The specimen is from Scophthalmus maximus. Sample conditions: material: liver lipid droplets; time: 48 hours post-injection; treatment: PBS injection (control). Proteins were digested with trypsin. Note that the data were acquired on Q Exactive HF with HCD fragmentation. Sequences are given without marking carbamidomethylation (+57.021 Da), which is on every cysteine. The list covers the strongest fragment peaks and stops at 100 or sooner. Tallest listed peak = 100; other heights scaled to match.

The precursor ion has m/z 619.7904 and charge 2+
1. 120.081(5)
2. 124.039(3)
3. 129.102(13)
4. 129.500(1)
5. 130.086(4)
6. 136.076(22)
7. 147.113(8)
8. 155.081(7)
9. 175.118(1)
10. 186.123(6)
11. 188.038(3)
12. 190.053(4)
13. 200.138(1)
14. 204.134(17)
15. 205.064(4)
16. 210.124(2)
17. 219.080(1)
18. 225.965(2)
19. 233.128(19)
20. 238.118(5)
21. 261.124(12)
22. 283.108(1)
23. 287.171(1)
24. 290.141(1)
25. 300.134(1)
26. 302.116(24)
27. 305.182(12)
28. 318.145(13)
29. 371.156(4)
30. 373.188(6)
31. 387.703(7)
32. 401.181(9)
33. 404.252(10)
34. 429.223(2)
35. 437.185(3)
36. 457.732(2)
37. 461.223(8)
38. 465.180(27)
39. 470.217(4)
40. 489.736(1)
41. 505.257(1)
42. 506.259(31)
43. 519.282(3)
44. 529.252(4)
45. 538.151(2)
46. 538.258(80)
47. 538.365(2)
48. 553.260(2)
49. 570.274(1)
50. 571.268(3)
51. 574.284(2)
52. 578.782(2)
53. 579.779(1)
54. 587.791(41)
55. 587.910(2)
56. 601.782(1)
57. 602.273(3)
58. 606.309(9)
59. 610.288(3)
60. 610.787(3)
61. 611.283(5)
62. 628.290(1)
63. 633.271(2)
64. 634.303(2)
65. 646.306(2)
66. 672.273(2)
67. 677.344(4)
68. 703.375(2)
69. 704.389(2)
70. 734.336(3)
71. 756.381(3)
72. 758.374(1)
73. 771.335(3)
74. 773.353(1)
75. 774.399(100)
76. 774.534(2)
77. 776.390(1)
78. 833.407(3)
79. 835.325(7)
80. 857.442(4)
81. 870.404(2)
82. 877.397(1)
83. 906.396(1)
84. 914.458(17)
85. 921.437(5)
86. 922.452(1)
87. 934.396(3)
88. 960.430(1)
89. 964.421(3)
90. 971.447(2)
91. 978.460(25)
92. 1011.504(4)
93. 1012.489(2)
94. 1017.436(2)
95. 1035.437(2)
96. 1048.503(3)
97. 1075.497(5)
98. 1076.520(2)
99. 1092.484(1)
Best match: YPGM(+15.99)PASDVTGK, 99%
PTMs: oxidation on M4 | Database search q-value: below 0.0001 | Neutral mass: 1237.566 Da
Ion assignments: 774.399: y8 | 538.258: y11²⁺ | 587.791: p-CH4SO²⁺ | 506.259: y11-CH4SO²⁺ | 465.180: b4 | 978.460: y10 | 302.116: int PGM(+15.99) | 136.076: imm(Y) | 233.128: a2 | 204.134: y2 | 914.458: y10-CH4SO | 318.145: b3 | 129.102: y1-H2O | 305.182: y3 | 261.124: b2 | 404.252: y4 | 401.181: b4-CH4SO | 606.309: y6 | 147.113: y1 | 461.223: y9²⁺ | 155.081: int PG | 835.325: b8 | 387.703: y8²⁺ | 186.123: y2-H2O | 611.283: p-NH3²⁺ | 1075.497: y11 | 921.437: y9 | 371.156: int PASD | 130.086: y1-NH3 | 677.344: y7 | 205.064: int GM(+15.99) | 529.252: y11-H2O²⁺ | 857.442: y9-CH4SO | 1011.504: y11-CH4SO | 771.335: b8-CH4SO | 756.381: y8-H2O | 934.396: b9 | 610.787: p-H2O²⁺ | 437.185: a4 | 571.268: int PASDVT | 519.282: y5 | 633.271: b6 | 971.447: b10-CH4SO | 870.404: b9-CH4SO | 457.732: y10-CH4SO²⁺ | 429.223: y9-CH4SO²⁺ | 1035.437: b10 | 1017.436: b10-H2O | 489.736: y10²⁺ | 300.134: b3-H2O | 287.171: y3-H2O